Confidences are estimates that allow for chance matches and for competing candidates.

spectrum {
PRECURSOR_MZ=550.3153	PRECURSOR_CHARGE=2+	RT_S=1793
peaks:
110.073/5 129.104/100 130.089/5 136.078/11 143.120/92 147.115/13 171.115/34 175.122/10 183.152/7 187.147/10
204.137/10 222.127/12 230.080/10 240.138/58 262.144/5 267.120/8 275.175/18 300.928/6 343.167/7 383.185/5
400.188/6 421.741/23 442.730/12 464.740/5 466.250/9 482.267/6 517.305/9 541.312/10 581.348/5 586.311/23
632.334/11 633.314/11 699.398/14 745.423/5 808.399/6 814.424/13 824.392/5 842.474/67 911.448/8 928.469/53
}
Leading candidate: EKPIDGVVDK
Confidence: 0.90
Modifications: none | Matched intensity: 42% | Bond coverage: 6 of 9 | Observed mass: 1098.616 Da
Annotated peaks: 147.12 y1, 262.14 y2, 517.31 y5, 632.33 y6, 745.42 y7, 842.47 y8, 421.74 y8(2+), 129.10 y1-H2O, 130.09 y1-NH3, 240.14 b2-H2O, 482.27 int PIDGV

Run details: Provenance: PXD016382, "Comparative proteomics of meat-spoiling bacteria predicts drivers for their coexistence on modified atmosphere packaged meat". Protease used: trypsin. Recorded with HCD fragmentation (instrument: Q Exactive HF-X).